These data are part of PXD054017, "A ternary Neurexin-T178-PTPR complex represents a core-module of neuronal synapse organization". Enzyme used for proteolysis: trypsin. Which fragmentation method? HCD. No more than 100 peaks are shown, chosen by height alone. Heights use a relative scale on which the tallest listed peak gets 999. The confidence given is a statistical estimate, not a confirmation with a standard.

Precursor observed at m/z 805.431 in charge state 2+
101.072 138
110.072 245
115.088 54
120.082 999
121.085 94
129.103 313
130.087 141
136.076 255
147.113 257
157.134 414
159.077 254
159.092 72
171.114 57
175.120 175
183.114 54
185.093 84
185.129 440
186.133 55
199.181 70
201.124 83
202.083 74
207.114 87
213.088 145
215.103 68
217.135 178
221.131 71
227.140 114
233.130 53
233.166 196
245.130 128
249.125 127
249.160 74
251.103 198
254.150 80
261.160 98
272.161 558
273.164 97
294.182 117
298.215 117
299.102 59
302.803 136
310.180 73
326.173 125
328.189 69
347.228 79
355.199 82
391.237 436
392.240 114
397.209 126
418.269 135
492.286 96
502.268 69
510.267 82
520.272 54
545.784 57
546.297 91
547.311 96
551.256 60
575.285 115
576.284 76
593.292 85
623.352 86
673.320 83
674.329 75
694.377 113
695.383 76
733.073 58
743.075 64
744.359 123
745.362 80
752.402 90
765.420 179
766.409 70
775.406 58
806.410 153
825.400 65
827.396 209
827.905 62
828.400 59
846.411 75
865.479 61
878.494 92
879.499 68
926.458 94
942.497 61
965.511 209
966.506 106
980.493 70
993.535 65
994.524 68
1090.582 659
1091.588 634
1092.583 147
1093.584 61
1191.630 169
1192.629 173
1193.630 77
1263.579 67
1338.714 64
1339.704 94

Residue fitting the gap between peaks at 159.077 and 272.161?
The gap is 113.084, which matches leucine or isoleucine (L/I), residue mass 113.084.

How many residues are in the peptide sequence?
15 residues long.

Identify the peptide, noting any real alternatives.
TGLFTPDLAFEATVK
Confidence: 99%

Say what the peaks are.
- Imm-F, 120.082
- Imm-F iso1, 121.085
- y1-H2O, 129.103
- y1-NH3, 130.087
- y1, 147.113
- b2, 159.077
- b3-H2O, 254.150
- b3, 272.161
- b3 iso1, 273.164
- int. PDL, 326.173
- y3, 347.228
- int. PDLA, 397.209
- y4, 418.269
- a5, 492.286
- b5-H2O, 502.268
- b5, 520.272
- y10^2+, 545.784
- y5, 547.311
- int. PDLAFE, 673.320
- y6, 694.377
- y6 iso1, 695.383
- y7, 765.420
- y8, 878.494
- y8 iso1, 879.499
- y9, 993.535
- y10, 1090.582
- y10 iso1, 1091.588
- y10 iso2, 1092.583
- y10 iso3, 1093.584
- y11, 1191.630
- y11 iso1, 1192.629
- y11 iso2, 1193.630
- y12, 1338.714

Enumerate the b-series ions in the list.
b2, b3 and b5.